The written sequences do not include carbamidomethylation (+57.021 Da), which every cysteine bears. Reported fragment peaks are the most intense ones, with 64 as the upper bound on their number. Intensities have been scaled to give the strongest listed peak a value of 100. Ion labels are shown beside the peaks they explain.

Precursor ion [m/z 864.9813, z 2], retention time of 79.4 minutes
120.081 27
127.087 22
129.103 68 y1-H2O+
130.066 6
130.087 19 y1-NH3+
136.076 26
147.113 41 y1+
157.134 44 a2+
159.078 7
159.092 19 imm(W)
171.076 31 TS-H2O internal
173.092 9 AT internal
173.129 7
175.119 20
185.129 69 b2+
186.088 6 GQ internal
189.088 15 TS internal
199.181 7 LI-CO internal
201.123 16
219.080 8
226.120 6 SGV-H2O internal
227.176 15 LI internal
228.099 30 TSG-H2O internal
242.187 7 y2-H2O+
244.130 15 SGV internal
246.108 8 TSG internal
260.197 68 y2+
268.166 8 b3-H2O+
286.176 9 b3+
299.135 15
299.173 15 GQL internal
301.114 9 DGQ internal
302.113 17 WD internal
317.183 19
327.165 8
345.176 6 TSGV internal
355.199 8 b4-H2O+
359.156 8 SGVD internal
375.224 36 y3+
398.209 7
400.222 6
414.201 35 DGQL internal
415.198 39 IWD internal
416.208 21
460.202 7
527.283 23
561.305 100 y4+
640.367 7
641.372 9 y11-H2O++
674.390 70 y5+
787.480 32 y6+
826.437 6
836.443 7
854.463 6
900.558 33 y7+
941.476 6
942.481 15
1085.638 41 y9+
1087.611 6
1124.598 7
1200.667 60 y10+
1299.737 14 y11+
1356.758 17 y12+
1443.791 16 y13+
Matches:
  IATSGVDGQLIIWDIK (0.99)
Modified residues: none
Theoretical neutral mass: 1727.9458 Da
Share of listed intensity explained: 78%
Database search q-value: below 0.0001
Source protein: Actin-related protein 2/3 complex subunit (DPMN_024500, A0A9D4RBN6)
Protein positions: 344-359
Species: Dreissena polymorpha
Order not shown by the fragments: I1-A2, G8-Q9

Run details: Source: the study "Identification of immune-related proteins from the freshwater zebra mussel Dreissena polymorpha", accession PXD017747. The sample was prepared from Dreissena polymorpha. The peptides result from digestion with trypsin. The instrument was Q Exactive HF.